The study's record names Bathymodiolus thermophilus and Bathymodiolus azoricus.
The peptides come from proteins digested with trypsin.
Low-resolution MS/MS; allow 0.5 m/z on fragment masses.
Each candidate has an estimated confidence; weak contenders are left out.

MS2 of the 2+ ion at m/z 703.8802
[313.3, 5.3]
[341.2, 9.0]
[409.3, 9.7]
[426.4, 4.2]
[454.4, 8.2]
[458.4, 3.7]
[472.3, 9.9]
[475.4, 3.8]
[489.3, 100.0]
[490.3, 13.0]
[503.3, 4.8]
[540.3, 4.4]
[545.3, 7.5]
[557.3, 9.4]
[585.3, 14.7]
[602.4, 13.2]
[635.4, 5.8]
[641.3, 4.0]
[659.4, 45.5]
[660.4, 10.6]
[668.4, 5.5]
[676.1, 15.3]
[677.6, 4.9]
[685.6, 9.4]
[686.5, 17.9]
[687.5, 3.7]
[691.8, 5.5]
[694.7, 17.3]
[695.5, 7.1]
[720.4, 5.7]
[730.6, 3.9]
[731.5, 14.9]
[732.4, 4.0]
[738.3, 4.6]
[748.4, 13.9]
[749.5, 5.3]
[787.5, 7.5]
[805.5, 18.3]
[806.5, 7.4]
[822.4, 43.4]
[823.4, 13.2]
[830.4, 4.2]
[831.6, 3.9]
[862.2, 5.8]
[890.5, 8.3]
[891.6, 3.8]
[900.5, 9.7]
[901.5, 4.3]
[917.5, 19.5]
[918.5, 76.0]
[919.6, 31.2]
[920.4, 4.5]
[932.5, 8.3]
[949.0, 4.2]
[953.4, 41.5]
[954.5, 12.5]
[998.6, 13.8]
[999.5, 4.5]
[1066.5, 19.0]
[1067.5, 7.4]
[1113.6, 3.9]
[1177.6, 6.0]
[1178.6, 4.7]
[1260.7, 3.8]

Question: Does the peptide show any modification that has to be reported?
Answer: Modifications to report: none.

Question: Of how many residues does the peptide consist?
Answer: The peptide is 13 residues long.

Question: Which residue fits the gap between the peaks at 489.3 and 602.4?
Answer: It works out to 113.1, which fits leucine or isoleucine (L/I) (residue mass 113.1).

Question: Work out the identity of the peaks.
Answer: y4 at 489.3 | y5 at 602.4 | y6 at 659.4 | y7 at 822.4 | y8 at 953.4 | y9 at 1066.5 | b4 at 341.2 | b5 at 454.4 | b7 at 748.4 | b8 at 805.5 | b9 at 918.5 | b12 at 1260.7 | y4-NH3 at 472.3 | y6-H2O at 641.3 | b8-H2O at 787.5 | b9-H2O at 900.5 | a4 at 313.3 | a5 at 426.4 | a7 at 720.4 | a9 at 890.5 | b6 or y5-NH3 at 585.3 | precursor-H2O²⁺ at 694.7 | y4 M+1 at 490.3 | y6 M+1 at 660.4 | b7 M+1 at 749.5 | b8 M+1 at 806.5 | y7 M+1 at 823.4 | b9 M+1 at 919.6 | y8 M+1 at 954.5 | y9 M+1 at 1067.5

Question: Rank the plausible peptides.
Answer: {"IGGLLMYGIPNMK": "secure"}

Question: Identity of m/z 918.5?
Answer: Peak m/z 918.5 -> b9: the first 9 residues (IGGLLMYGI), charge 1+.

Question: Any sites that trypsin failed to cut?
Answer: The peptide contains none.

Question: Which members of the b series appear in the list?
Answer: b4, b5, b7, b8, b9 and b12.

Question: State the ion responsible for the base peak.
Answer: The signal at m/z 489.3 corresponds to y4, namely the last 4 residues (PNMK), charge 1+.